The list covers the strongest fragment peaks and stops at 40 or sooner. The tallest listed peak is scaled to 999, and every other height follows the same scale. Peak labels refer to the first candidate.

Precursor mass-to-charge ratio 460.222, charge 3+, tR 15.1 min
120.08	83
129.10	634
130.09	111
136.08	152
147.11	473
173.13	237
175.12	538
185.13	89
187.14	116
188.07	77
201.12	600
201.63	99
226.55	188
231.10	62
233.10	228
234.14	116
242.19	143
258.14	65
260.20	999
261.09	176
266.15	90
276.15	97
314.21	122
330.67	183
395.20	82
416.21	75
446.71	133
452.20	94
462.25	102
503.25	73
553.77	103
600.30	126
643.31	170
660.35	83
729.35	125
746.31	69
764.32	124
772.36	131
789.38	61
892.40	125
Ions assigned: y1 = 175.12, y4 = 600.30, y5 = 729.35, y6 = 892.40, y6^2 = 446.71, y7^2 = 503.25, y8^2 = 553.77, immonium Y = 136.08
Interpretation: GGSATLYEHC[Carbamidomethyl]KR
Est. probability: 0.99
Calculated monoisotopic mass: 1377.6459 Da
Intensity explained: 19%
Peptide ends: one end was not made by the enzyme
Residues whose order the peaks leave open: G1-A4, H9-K11

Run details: Species: Fervidobacterium pennivorans DSM 9078. The protein sample was treated with trypsin for digestion. The spectra were recorded on Orbitrap Exploris 480.